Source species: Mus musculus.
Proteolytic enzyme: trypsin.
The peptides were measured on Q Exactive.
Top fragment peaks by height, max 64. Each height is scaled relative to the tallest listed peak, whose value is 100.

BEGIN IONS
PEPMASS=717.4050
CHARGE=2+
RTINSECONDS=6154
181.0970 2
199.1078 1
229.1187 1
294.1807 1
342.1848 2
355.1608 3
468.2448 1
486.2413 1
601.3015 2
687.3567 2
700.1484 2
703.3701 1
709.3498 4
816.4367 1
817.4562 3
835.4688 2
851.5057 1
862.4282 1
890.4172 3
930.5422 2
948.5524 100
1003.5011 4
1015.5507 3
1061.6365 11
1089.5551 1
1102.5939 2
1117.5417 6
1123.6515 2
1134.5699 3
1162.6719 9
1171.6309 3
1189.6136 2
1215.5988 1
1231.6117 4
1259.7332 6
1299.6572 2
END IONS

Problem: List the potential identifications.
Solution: SSPTIPSRLYSLL - very high, 99%

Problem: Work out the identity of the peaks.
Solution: y7 = 851.5057, y8 +P = 948.5524, y9 +I = 1061.6365, y10 +T = 1162.6719, y11 +P = 1259.7332, b10 = 1102.5939, b11 +S = 1189.6136, y8-H2O = 930.5422, b4-H2O = 355.1608, b5-H2O = 468.2448, b11-H2O = 1171.6309, internal PT-H2O = 181.0970, internal PT = 199.1078